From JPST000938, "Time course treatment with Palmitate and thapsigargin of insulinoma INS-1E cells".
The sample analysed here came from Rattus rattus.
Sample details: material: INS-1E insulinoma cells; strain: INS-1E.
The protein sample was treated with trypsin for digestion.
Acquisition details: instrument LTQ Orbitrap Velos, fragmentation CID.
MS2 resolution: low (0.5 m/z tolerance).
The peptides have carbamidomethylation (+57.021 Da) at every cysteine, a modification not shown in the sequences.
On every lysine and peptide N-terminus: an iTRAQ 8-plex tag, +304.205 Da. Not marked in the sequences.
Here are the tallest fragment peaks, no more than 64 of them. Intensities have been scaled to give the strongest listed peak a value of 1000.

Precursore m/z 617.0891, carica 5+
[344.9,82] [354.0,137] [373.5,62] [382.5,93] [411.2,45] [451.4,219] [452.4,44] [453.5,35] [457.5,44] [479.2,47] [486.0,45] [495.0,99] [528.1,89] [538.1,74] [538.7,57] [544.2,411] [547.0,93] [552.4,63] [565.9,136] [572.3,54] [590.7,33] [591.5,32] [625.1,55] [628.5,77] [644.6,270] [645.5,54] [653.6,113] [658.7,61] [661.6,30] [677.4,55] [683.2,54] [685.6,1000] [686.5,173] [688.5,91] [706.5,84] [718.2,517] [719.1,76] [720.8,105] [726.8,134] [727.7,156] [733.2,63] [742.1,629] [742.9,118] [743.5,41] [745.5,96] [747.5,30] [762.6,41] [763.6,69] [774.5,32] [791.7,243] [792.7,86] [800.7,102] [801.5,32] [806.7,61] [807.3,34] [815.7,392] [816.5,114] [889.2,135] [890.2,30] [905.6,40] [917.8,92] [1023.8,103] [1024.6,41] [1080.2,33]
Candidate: DM(ox)HGDSEYNIM(ox)FGPDICGPGTK
Assignment confidence: almost certain
Competing matches: none
Modifications: oxidation on M2 and oxidation on M11
Formula: C117[13C]14H201N33[15N]2O44S3
Monoisotopic mass: 3080.4139 Da
Error: -1.6 ppm
Matched intensity: 54%
Cleavages seen: 12 of 21
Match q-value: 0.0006
From protein: Calreticulin (Calr, P18418)
Location: 121-142
Precursor neutral mass: 3080.409 Da
Identified fragments:
354.0 → y4²⁺
382.5 → y5²⁺
451.4 → y1
452.4 → y1+i
547.0 → b7²⁺
552.4 → y2
591.5 → y3-H2O
653.6 → y10²⁺
685.6 → b9²⁺
706.5 → y4
718.2 → y11-H2O²⁺
726.8 → y11²⁺
742.1 → b10²⁺
745.5 → y5-H2O
763.6 → y5
800.7 → y12²⁺
815.7 → b11²⁺
889.2 → b12²⁺
917.8 → b13²⁺
1023.8 → b15²⁺
1080.2 → b16²⁺